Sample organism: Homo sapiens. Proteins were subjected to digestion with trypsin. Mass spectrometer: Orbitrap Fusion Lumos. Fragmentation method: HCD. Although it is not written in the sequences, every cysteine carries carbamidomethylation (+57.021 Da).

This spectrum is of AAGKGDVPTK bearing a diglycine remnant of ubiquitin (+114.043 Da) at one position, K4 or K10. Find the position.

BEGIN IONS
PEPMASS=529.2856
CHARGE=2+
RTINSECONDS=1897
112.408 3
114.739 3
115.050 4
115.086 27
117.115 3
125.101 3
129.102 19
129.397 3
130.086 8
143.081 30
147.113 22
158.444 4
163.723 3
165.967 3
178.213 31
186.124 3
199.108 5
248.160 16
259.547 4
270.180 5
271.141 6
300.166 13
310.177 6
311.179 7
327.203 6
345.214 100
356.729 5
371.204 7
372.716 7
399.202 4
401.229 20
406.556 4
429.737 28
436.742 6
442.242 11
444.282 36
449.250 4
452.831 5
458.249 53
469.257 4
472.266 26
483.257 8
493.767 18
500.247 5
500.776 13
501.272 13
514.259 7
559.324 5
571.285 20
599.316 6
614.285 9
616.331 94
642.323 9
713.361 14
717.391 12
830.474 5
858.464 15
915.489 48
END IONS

K4 accounts for y3+ at 345.214, y4+ at 444.282 and y6+ at 616.331, which K10 cannot do. Assigned site K4: AAGK[GG]GDVPTK.

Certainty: 99%
Peak annotations:
115.086 → a2+
129.102 → y1-H2O+
130.086 → y1-NH3+
143.081 → b2+
147.113 → y1+
199.108 → internal-PT
248.160 → y2+
300.166 → internal-GK[GG]
327.203 → y3-H2O+
345.214 → y3+
371.204 → internal-AGK[GG]
429.737 → y7++
442.242 → b4+
444.282 → y4+
458.249 → y8++
493.767 → y9++
514.259 → internal-K[GG]GDV
614.285 → b6+
616.331 → y6+
713.361 → b7+
858.464 → y7+
915.489 → y8+